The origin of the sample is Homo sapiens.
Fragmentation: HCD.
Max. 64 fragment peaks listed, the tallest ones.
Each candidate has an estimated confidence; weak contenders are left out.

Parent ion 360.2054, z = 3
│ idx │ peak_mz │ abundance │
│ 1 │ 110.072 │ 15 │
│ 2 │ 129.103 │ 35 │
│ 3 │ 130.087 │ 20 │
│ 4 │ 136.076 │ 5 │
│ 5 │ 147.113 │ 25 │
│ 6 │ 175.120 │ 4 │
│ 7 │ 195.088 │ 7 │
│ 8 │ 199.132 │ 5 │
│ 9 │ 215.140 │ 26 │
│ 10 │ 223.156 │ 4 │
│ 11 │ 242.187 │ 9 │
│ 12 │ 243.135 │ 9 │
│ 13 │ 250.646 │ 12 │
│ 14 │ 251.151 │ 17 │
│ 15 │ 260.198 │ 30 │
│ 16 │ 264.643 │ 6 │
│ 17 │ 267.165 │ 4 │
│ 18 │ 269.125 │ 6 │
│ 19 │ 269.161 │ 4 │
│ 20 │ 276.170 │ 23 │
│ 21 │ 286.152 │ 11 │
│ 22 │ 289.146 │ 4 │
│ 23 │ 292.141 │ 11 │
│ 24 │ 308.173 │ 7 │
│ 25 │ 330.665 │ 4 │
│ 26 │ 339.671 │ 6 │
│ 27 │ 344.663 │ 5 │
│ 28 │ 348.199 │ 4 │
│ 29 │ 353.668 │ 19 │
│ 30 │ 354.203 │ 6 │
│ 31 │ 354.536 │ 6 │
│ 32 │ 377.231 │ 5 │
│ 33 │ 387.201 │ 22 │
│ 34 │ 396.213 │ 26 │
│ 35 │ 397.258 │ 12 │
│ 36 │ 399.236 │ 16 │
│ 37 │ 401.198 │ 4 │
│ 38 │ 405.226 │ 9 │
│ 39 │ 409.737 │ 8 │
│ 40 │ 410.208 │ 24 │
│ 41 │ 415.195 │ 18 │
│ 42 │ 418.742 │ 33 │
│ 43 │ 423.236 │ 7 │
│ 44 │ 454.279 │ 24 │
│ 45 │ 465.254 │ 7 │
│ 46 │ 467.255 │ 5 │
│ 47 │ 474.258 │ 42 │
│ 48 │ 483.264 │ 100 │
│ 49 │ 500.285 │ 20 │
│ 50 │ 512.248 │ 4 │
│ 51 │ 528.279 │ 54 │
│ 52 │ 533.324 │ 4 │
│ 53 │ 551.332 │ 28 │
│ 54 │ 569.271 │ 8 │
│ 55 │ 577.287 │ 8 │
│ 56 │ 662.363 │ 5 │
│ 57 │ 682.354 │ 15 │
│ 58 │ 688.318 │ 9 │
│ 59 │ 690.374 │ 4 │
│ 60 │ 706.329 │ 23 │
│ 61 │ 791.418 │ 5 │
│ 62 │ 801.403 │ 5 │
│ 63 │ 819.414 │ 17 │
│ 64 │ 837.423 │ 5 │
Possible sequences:
1. LEREPGHLK (secure, 99%)
PTMs: none
Calculated monoisotopic mass: 1077.5931 Da
Error: +1.2 ppm
Backbone bonds with an ion: 8 of 8
Protein: FK506-binding protein-like (FKBPL, Q9UIM3)
Location: 279-287
Organism: Homo sapiens
Residues the ladder does not order: none
Ions assigned:
147.113	y1
260.198	y2
397.258	y3
199.132	y3++
454.279	y4
551.332	y5
276.170	y5++
418.742	y7++
483.264	y8++
243.135	b2
399.236	b3
528.279	b4
264.643	b4++
682.354	b6
819.414	b7
410.208	b7++
129.103	y1-H2O
130.087	y1-NH3
242.187	y2-H2O
662.363	y6-H2O
409.737	y7-H2O++
474.258	y8-H2O++
801.403	b7-H2O
215.140	a2
500.285	a4
791.418	a7
354.203	prec-H2O+++
195.088	int(GH)
223.156	int(HL-CO)
251.151	int(HL)
286.152	int(ER)
292.141	int(PGH)
308.173	int(GHL)
405.226	int(PGHL)
415.195	int(ERE)
512.248	int(EREP)
110.072	Imm-H
354.536	prec-H2O+++ M+1